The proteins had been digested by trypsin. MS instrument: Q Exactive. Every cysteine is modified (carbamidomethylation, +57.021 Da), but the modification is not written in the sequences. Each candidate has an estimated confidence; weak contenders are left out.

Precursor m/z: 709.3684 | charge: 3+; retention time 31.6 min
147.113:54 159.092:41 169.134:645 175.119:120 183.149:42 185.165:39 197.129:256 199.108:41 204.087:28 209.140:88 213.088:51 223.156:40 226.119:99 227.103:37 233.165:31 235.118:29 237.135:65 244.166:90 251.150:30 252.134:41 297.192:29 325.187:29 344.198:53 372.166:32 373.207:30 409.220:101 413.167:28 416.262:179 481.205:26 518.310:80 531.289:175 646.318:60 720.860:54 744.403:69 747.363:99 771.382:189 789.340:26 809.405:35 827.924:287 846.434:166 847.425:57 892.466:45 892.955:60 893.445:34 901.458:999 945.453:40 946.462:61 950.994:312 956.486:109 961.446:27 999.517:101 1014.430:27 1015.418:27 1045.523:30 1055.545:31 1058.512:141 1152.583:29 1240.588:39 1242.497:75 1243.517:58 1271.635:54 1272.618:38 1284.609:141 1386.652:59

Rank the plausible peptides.
GAPVFLTRPEPDVTDDQIR
Confidence: high

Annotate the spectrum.
y15 2+ 901.458; int. PV-CO 169.134; y16 2+ 950.994; y14 2+ 827.924; int. PV 197.129; y13 2+ 771.382; y3 416.262; y4 531.289; y7 846.434; y9 1058.512; y11 1284.609; y1 175.119; y17 2+ 999.517; y6 747.363; b3 226.119; int. FLTR 518.310; y5 646.318; y12 2+ 720.860; int. PVF 344.198; int. PD 213.088; int. PE-CO 199.108; int. PE 227.103; a4 297.192; b4 325.187

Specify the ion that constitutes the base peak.
m/z 901.458 = y15 2+; the last 15 residues (FLTRPEPDVTDDQIR), charge 2+.

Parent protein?
non-specific serine/threonine protein kinase (M514_06799, A0A085NKK4), residues 324 to 342; the same sequence is also encoded elsewhere (other genes: 1).